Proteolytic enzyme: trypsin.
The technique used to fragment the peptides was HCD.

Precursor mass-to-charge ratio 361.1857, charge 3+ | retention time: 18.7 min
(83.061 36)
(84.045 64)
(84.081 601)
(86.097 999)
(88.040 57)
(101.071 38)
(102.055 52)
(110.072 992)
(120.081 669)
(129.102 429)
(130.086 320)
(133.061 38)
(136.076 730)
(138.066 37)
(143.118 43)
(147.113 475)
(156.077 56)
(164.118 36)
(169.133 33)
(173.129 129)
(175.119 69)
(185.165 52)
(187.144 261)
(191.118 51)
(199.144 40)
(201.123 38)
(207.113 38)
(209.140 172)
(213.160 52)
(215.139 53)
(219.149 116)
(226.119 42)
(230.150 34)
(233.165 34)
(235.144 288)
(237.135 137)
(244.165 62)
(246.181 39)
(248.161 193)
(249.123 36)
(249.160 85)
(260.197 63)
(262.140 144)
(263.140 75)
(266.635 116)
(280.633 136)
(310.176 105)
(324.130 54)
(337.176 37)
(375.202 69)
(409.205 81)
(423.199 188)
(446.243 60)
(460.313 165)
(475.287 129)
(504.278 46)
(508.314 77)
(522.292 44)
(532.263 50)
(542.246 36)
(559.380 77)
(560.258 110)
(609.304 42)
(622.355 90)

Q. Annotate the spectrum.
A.
* 84.08 = immonium K-NH3
* 86.10 = immonium L/I
* 88.04 = immonium D
* 110.07 = immonium H
* 120.08 = immonium F
* 129.10 = y1-H2O
* 130.09 = y1-NH3
* 147.11 = y1
* 209.14 = a2
* 237.14 = b2
* 262.14 = y2
* 280.63 = b5++
* 324.13 = int. ADH
* 337.18 = b6++
* 409.21 = y3
* 423.20 = b4
* 504.28 = y4-H2O
* 522.29 = y4
* 532.26 = a5
* 542.25 = b5-H2O
* 560.26 = b5

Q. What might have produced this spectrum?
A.
1) HVADHLFDK, very high, 99%

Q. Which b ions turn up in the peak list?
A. b2, b4, b5 and b6.

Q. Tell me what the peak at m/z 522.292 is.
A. The ion y4 gives the peak at m/z 522.292; it corresponds to the last 4 residues (LFDK), charge 1+.

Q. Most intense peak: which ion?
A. m/z: 86.097 | Ion: immonium L/I | Description: the immonium ion of leucine or isoleucine